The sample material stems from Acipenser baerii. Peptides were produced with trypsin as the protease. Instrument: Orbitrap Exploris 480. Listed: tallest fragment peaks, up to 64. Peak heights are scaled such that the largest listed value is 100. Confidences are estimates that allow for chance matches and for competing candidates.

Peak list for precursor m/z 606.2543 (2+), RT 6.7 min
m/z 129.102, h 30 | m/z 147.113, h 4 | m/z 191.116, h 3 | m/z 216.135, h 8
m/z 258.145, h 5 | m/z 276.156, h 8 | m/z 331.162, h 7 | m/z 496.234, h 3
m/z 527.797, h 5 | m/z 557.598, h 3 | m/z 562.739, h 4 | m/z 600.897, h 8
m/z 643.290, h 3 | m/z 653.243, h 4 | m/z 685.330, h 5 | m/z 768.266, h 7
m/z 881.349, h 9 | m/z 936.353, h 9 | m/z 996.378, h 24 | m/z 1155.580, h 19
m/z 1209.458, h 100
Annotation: y1-H2O = 129.102, y1 = 147.113, b2 = 216.135, y2-H2O = 258.145, y2 = 276.156, b3 = 331.162, y9++ = 562.739, y6 = 768.266, y7 = 881.349, b8 = 936.353, y8 = 996.378
Sequence: SKDLNNC(mmts)DEK
Confidence in the match: 99%
Chemical formula: C46H78N14O20S2 | Calculated mass: 1210.4958 Da | Precursor mass error: -1.5 ppm | From protein: Vitellogenin (EOD39_13742, A0A662YPA3) | Residues: 140-149 | Order not shown by the fragments: N5-D8